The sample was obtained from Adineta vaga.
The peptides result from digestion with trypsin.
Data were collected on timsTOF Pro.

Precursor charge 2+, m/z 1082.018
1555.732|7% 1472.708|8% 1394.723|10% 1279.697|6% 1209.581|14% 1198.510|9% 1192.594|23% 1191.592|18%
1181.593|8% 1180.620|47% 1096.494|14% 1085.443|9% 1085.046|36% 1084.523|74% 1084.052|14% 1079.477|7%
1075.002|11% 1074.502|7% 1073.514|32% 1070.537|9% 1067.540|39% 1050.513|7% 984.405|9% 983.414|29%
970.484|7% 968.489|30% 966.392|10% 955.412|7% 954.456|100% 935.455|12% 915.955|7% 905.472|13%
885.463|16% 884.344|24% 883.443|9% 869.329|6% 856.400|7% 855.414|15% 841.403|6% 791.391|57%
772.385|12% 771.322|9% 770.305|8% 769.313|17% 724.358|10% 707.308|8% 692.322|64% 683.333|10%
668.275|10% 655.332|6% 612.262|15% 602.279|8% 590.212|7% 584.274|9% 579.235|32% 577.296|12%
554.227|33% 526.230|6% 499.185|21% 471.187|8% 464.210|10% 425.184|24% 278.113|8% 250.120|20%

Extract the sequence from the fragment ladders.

The precursor ion at m/z 1082.018 carries charge 2+, so its neutral mass is 2162.021 Da.

Take water plus a proton (19.018) as the start and read the y series from the C-terminus:
y(n) 464.210: +445.192 = residues not identified by this step
y(n) 579.235: +115.025 = D
y(n) 692.322: +113.087 = L/I
y(n) 791.391: +99.069 = V
y(n) 954.456: +163.065 = Y
y(n) 1067.540: +113.084 = L/I
y(n) 1180.620: +113.080 = L/I
y(n) 1279.697: +99.077 = V
y(n) 1394.723: +115.026 = D
MH+ - last y ion: 768.31 = residues not identified by this step

From the N-terminus, the b series, with one proton (1.007) as its origin:
b2 278.113: +277.106 = possibly N + Y (order not shown)
b3 425.184: +147.071 = F
b4 554.227: +129.043 = E
b5 668.275: +114.048 = N
b6 769.313: +101.038 = T
b7 884.344: +115.031 = D
b8 983.414: +99.070 = V
b9 1096.494: +113.080 = L/I
b10 1209.581: +113.087 = L/I

That gives <gap 277.106>FENTDVLLYVLD<gap 445.192>; these steps do not settle the rest. L is written for L/I.

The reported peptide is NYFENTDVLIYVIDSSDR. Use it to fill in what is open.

277.106: NY, 277.106 by calculation
445.192: SSDR, 445.192 by calculation
Its calculated mass is 2162.017 Da, and the precursor gives 2162.021.

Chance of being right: 99%
Identified fragments:
mz,ion
250.120,a2
278.113,b2
425.184,b3
464.210,y4
526.230,a4
554.227,b4
579.235,y5
668.275,b5
692.322,y6
769.313,b6
791.391,y7
884.344,b7
954.456,y8
955.412,a8
966.392,b8-17
983.414,b8
1050.513,y9-17
1067.540,y9
1073.514,precursor-17^2
1079.477,b9-17
1096.494,b9
1180.620,y10
1181.593,a10
1209.581,b10
1279.697,y11
1394.723,y12